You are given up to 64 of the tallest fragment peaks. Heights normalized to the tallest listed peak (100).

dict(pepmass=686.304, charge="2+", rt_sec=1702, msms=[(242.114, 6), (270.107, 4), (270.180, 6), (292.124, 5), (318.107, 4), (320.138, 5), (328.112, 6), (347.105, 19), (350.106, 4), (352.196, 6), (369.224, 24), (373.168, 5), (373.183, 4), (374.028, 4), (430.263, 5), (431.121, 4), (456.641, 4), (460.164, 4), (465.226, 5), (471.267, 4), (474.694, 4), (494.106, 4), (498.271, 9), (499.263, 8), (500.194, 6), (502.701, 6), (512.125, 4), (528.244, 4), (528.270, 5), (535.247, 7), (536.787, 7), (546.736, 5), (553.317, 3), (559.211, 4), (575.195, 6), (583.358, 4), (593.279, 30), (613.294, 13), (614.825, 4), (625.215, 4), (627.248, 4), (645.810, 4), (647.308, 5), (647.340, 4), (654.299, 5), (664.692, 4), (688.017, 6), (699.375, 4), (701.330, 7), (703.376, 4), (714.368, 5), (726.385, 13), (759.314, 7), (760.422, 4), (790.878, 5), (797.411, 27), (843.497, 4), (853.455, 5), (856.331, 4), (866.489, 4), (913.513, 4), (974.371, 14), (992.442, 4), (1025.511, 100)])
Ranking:
1) GEC[+57.0215]PMALDEPPR (0.99)
Modified residues: carbamidomethylation on C3
Formula: C56H90N16O20S2
Explained intensity: 51%
Backbone bonds with an ion: 7 of 11
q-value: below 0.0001
From protein: Glutathione S-transferase (CCNA_02569, A0A0H3CA44)
Location: 110-121
Taxon: Caulobacter vibrioides
Annotated peaks: 347.105 (b3+), 352.196 (y3-NH3+), 369.224 (y3+), 498.271 (y4+), 575.195 (b5+), 593.279 (y10++), 613.294 (y5+), 726.385 (y6+), 759.314 (b7+), 797.411 (y7+), 856.331 (b8-H2O+), 1025.511 (y9+)

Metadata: Source species: Caulobacter vibrioides NA1000. The sample: strain: NA1000; material: whole cells. Protein cleavage by trypsin. The instrument in this experiment was timsTOF Pro.